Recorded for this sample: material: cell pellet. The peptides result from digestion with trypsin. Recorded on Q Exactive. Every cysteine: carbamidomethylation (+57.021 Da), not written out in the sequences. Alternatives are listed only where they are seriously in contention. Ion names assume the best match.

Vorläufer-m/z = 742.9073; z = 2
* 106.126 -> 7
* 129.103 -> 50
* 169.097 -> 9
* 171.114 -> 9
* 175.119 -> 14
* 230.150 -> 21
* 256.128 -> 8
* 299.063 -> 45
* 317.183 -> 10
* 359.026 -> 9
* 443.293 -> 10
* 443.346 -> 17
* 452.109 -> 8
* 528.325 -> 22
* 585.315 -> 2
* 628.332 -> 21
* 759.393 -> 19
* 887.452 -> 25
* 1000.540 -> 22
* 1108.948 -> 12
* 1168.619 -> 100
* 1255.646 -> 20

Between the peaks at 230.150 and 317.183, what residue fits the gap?
A residue mass of 87.032, that of serine (S), matches the observed gap of 87.033.

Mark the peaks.
mz,ion
175.119,y1 +R
528.325,y4 +PQK
759.393,y6 +AC
887.452,y7 +Q
1000.540,y8 +L
1168.619,y10 +PA
1255.646,y11 +S
628.332,y11++
230.150,b2 +TK
317.183,b3 +S
169.097,internal PA
256.128,internal SPA

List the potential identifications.
TKSPALQACPQKR
Probability correct: 0.99

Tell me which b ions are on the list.
b2 and b3.

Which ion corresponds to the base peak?
m/z: 1168.619 | Ion: y10 | Description: the last 10 residues (PALQACPQKR), charge 1+

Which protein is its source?
Small ribosomal subunit protein uS12 (rpsL, A0AAE6ISP4, Treponema phagedenis), residues 19 to 31.

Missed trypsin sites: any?
Missed cleavages: 2; C-terminal to K2 and K12.